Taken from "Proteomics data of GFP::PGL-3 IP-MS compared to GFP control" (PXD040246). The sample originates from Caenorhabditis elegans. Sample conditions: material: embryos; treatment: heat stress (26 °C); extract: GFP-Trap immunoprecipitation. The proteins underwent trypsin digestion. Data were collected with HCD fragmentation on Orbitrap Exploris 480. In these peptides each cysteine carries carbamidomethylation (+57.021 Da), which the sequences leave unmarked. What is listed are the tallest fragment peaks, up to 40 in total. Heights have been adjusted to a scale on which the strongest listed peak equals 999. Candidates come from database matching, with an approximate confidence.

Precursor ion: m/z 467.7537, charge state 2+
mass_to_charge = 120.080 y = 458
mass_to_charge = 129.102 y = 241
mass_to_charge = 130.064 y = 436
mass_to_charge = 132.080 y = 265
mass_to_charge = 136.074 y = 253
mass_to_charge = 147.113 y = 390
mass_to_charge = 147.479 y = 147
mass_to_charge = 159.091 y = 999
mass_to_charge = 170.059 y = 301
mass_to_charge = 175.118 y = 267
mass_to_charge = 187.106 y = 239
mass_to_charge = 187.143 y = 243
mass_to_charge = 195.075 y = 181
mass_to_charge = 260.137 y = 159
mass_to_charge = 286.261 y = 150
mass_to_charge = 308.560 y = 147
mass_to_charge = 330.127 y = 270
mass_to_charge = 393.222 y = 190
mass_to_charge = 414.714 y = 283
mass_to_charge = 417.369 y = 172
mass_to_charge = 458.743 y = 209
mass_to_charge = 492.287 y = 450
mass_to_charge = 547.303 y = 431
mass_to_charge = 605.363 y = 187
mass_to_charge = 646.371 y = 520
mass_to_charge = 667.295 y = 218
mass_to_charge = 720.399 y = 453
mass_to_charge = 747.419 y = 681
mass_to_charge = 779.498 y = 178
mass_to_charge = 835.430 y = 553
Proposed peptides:
1) VDDLVAFR [high, 99%]
Taxon: Caenorhabditis elegans; Neutral mass: 933.493 Da
Peaks accounted for: immonium F = 120.080, y1 = 175.118, a2 = 187.106, b3 = 330.127, y3 = 393.222, prec-H2O(2+) = 458.743, y4 = 492.287, y6 = 720.399, y7 = 835.430